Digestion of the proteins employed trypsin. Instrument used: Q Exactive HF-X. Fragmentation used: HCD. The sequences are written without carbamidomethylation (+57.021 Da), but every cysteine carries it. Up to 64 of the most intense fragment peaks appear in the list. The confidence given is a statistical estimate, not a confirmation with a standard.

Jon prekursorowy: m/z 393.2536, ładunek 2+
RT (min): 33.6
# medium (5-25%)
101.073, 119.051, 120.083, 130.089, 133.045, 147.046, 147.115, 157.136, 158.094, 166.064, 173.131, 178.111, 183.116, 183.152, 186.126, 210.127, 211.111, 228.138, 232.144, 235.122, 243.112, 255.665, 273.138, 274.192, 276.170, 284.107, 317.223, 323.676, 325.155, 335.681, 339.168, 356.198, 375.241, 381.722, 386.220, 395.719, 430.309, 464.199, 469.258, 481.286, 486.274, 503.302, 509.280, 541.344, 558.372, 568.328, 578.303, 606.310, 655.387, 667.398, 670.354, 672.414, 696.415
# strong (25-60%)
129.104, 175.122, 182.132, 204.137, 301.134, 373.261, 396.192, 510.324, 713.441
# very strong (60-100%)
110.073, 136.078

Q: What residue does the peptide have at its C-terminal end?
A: The residue is lysine (K).

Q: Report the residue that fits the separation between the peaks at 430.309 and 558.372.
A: The difference is 128.063, which corresponds to glutamine (Q), residue mass 128.059.

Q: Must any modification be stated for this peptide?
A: None.

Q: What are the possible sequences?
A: {"LNQLIGK": "98%"}

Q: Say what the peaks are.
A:
* 101.073 = Imm-Q
* 129.104 = y1-H2O+
* 130.089 = y1-NH3+
* 147.115 = y1+
* 186.126 = y2-H2O+
* 204.137 = y2+
* 210.127 = b2-H2O+
* 211.111 = b2-NH3+
* 228.138 = b2+
* 317.223 = y3+
* 339.168 = b3-NH3+
* 356.198 = b3+
* 430.309 = y4+
* 541.344 = y5-NH3+
* 558.372 = y5+
* 655.387 = y6-NH3+
* 672.414 = y6+
Likely co-fragmented peptide: YYHPLQVTR (3+), giving y1+ 175.122, y2+ 276.170, y3+ 375.241, b3+ 464.199, y4+ 503.302, y6+ 713.441